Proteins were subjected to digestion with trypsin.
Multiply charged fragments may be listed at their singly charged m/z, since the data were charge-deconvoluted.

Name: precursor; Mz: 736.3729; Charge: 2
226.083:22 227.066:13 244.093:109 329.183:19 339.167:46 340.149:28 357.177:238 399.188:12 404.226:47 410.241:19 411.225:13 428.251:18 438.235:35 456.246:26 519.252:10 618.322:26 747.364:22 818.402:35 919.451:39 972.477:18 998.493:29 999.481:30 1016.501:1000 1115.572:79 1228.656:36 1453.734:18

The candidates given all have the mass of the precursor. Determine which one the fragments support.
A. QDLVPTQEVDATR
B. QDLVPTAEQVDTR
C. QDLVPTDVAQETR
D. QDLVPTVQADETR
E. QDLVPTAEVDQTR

It's E: QDLVPTAEVDQTR.

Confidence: 99%
Fragment ions: 226.083 (b(2)-H2O); 227.066 (b(2)-NH3); 244.093 (b(2)); 329.183 (a(3)); 339.167 (b(3)-H2O); 340.149 (b(3)-NH3); 357.177 (b(3)); 399.188 (internal-PTAE); 404.226 (y(3)); 428.251 (a(4)); 438.235 (b(4)-H2O); 456.246 (b(4)); 519.252 (y(4)); 618.322 (y(5)); 747.364 (y(6)); 818.402 (y(7)); 919.451 (y(8)); 998.493 (y(9)-H2O); 999.481 (y(9)-NH3); 1016.501 (y(9)); 1115.572 (y(10)); 1228.656 (y(11))